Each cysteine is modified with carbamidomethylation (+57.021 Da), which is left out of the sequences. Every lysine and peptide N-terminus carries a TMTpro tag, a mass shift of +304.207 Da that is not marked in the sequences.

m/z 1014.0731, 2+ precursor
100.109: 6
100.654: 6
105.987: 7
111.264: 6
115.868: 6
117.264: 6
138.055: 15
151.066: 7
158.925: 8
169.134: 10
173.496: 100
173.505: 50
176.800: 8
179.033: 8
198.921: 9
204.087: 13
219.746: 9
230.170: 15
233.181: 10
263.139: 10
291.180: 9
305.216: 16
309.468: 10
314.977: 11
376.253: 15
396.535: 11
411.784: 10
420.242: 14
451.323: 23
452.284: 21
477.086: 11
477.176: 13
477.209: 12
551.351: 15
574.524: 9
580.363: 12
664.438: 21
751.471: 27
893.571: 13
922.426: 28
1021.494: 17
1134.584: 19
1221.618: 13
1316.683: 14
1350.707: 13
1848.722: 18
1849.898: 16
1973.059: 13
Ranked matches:
  DICNDVLSLLEK (confidence 99%)
PTMs: only the fixed ones; Molecular formula: C76[13C]14H153N17[15N]4O28S; Intensity explained: 23%; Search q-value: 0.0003; From protein: 14-3-3 protein zeta/delta (Ywhaz, P63101); Location: 92-103; Taxon: Mus musculus; Stretches of unproven order: I2-D5
Peak assignments: tag ion = 305.216; b1 = 420.242; y1 = 451.323; y2 = 580.363; y5 = 893.571; b5 = 922.426; b6 = 1021.494; b7 = 1134.584; b8 = 1221.618; b9-18 = 1316.683

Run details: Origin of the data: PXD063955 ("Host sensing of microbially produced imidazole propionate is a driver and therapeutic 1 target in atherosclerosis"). Taxonomy: Mus musculus. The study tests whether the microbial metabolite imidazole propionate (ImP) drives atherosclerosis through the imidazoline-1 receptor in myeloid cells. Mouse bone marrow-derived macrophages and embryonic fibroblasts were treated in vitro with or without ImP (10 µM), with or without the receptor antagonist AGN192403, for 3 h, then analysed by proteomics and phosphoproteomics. The digest was prepared with trypsin. Acquired on Orbitrap Fusion with HCD.